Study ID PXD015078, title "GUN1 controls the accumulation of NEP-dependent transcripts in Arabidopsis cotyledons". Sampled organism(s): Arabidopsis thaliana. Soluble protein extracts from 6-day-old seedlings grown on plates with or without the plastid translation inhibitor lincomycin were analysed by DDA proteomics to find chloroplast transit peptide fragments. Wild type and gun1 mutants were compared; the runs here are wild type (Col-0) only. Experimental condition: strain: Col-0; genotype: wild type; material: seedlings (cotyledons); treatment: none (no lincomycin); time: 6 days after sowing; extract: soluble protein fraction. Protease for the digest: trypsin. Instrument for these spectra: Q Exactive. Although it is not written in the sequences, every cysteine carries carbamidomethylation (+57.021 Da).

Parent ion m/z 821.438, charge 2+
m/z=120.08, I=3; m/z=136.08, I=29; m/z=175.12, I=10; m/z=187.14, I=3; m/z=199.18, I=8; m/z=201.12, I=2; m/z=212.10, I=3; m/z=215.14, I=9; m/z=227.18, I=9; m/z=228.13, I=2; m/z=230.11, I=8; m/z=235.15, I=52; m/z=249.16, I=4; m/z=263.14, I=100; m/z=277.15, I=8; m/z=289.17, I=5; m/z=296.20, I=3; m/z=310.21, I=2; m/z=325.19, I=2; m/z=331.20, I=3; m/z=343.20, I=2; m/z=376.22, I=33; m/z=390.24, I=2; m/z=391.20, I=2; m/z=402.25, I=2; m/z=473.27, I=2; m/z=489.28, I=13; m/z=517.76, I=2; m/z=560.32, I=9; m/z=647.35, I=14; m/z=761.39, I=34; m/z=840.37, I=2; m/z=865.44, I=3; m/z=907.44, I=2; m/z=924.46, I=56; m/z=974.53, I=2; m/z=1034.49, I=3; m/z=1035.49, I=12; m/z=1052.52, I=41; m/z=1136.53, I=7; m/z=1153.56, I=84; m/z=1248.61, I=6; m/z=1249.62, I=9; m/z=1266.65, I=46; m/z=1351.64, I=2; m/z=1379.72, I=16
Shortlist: {"VYILTQYNSASLNR": 0.99}
Modifications: none | Elemental formula: C73H116N20O23 | Calculated mass: 1640.8522 Da | Explained intensity: 95% | Residues the ladder does not order: V1-Y2
Interpreted peaks:
* 136.08 = immonium Y
* 175.12 = y1
* 187.14 = LT-28 internal
* 199.18 = IL-28 internal
* 201.12 = SL internal
* 212.10 = TQ-18 internal
* 215.14 = LT internal
* 227.18 = IL internal
* 228.13 = LN internal
* 230.11 = TQ internal
* 235.15 = a2
* 249.16 = YI-28 internal
* 263.14 = b2
* 277.15 = YI internal
* 289.17 = y2
* 325.19 = LTQ-18 internal
* 343.20 = LTQ internal
* 376.22 = b3
* 390.24 = YIL internal
* 402.25 = y3
* 489.28 = y4
* 517.76 = y9-18(2+)
* 560.32 = y5
* 647.35 = y6
* 761.39 = y7
* 907.44 = y8-17
* 924.46 = y8
* 1035.49 = y9-17
* 1052.52 = y9
* 1136.53 = y10-17
* 1153.56 = y10
* 1249.62 = y11-17
* 1266.65 = y11
* 1379.72 = y12